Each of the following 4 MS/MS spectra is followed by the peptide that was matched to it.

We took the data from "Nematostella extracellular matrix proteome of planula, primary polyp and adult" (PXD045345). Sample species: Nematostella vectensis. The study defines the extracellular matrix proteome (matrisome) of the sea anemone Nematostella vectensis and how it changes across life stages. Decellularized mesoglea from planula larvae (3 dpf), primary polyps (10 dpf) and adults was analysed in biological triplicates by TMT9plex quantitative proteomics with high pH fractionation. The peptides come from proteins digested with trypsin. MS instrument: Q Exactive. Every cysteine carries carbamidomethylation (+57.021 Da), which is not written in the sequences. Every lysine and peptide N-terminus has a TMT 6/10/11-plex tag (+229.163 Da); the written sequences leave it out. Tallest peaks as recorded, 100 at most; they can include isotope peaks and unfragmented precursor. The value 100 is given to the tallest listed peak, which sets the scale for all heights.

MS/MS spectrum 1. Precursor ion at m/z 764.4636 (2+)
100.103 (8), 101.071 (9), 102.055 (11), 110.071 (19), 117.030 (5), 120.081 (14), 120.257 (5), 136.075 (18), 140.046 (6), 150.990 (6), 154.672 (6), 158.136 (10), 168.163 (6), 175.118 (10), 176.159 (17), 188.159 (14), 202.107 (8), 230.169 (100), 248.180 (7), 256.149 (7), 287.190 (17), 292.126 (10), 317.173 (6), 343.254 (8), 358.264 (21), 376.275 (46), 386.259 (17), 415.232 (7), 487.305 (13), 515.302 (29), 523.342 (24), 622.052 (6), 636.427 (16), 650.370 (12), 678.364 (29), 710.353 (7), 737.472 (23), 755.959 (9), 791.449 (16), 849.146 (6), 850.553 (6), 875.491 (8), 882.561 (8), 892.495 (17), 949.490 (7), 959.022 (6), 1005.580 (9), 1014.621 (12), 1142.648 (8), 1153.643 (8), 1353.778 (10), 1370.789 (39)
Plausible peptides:
1. GVEYITLFK	99%
Annotated peaks: 376.275 y1; 523.342 y2; 636.427 y3; 737.472 y4; 850.553 y5; 287.190 b1; 386.259 b2; 515.302 b3; 678.364 b4; 791.449 b5; 892.495 b6; 1005.580 b7; 358.264 a2; 487.305 a3; 650.370 a4; 102.055 imm E; 120.081 imm F; 136.075 imm Y; 230.169 whole tag

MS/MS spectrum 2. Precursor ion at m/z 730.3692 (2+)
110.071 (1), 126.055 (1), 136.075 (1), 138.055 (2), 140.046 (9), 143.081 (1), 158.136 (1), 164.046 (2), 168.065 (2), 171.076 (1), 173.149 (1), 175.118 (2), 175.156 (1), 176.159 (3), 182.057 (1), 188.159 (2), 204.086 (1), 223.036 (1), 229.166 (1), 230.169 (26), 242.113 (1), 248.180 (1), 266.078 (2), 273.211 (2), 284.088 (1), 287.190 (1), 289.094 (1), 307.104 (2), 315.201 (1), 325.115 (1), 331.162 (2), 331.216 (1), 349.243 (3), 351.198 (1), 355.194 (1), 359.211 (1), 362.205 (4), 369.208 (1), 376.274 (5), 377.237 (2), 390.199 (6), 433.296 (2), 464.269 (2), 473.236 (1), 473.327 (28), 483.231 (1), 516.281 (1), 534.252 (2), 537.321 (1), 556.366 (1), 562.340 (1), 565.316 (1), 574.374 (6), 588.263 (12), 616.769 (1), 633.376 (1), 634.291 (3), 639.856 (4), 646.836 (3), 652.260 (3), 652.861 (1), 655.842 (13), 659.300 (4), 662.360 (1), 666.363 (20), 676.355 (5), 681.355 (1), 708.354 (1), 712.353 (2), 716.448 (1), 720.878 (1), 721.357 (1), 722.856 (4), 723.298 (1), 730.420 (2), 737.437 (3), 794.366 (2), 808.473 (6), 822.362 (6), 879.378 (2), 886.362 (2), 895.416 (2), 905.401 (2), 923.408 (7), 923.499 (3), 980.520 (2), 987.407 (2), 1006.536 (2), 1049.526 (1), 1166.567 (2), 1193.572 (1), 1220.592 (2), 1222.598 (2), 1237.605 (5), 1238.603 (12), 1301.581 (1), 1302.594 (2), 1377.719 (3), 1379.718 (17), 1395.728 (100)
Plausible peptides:
1. CM[Oxidation]DAYTPK	99%
Annotated peaks: 376.274 y1; 473.327 y2; 574.374 y3; 737.437 y4; 808.473 y5; 923.499 y6; 390.199 b1; 652.260 b3; 723.298 b4; 886.362 b5; 987.407 b6; 556.366 y3-H2O; 1006.536 y7-CH4SO; 473.236 b2-CH4SO; 588.263 b3-CH4SO; 659.300 b4-CH4SO; 822.362 b5-CH4SO; 923.408 b6-CH4SO; 362.205 a1; 721.357 parent-H2O^2+; 136.075 imm Y; 230.169 whole tag

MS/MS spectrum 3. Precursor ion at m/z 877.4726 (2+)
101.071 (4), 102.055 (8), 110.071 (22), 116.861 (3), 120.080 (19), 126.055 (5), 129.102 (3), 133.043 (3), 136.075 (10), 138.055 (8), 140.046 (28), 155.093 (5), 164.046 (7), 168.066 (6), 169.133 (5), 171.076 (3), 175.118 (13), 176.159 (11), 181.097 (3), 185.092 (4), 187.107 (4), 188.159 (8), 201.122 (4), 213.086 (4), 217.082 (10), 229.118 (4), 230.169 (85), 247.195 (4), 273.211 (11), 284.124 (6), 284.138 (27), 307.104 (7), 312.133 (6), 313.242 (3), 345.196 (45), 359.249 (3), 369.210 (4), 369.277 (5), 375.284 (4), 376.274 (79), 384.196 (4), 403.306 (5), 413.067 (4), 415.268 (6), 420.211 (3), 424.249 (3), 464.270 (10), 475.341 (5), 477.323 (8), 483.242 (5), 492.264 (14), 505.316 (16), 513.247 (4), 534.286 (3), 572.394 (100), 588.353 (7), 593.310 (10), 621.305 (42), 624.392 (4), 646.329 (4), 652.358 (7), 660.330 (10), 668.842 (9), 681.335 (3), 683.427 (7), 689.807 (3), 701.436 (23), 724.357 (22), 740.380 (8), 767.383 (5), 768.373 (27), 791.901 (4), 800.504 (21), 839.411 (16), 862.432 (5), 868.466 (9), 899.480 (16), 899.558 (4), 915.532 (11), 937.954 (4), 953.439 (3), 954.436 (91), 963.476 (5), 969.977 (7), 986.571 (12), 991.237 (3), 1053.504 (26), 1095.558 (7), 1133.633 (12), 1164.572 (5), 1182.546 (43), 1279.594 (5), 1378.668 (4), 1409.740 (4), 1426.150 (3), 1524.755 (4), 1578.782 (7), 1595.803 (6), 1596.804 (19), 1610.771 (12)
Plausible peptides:
1. DFEFADVEPVK	99%
Annotated peaks: 376.274 y1; 475.341 y2; 572.394 y3; 701.436 y4; 800.504 y5; 915.532 y6; 986.571 y7; 1133.633 y8; 1409.740 y10; 345.196 b1; 492.264 b2; 621.305 b3; 768.373 b4; 839.411 b5; 954.436 b6; 1053.504 b7; 1182.546 b8; 1279.594 b9; 1378.668 b10; 359.249 y1-NH3; 683.427 y4-H2O; 464.270 a2; 593.310 a3; 740.380 a4; 868.466 parent-H2O^2+; 201.122 int(VE-CO); 229.118 int(VE); 102.055 imm E; 120.080 imm F; 230.169 whole tag

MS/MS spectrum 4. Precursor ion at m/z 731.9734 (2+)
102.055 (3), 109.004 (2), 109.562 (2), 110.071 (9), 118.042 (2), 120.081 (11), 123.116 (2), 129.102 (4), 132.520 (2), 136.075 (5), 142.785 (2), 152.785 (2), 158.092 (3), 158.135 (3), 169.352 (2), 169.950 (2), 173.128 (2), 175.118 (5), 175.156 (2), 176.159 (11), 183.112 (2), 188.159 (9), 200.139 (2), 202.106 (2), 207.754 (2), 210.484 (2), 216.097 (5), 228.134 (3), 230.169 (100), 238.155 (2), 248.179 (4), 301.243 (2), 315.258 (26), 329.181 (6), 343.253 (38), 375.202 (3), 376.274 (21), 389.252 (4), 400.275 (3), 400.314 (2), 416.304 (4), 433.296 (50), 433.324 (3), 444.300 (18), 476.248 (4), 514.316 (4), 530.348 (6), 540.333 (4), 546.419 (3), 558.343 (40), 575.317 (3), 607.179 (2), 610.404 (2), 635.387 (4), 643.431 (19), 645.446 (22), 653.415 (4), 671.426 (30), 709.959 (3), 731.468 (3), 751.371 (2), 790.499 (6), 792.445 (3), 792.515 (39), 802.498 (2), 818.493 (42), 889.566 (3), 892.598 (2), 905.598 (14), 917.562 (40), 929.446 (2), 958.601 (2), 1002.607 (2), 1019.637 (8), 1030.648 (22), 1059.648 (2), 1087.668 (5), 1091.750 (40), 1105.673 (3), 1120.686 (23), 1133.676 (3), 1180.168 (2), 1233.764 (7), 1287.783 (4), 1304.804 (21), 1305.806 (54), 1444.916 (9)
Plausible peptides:
1. LTNIFVIGK	99%
Annotated peaks: 376.274 y1; 433.296 y2; 645.446 y4; 792.515 y5; 905.598 y6; 1019.637 y7; 1120.686 y8; 343.253 b1; 444.300 b2; 558.343 b3; 671.426 b4; 818.493 b5; 917.562 b6; 1030.648 b7; 1087.668 b8; 1002.607 y7-NH3; 540.333 b3-H2O; 653.415 b4-H2O; 315.258 a1; 416.304 a2; 530.348 a3; 643.431 a4; 790.499 a5; 889.566 a6; 200.139 int(NI-CO); 216.097 int(TN); 228.134 int(NI); 329.181 int(TNI); 375.202 int(NIF); 476.248 int(TNIF); 120.081 imm F; 230.169 whole tag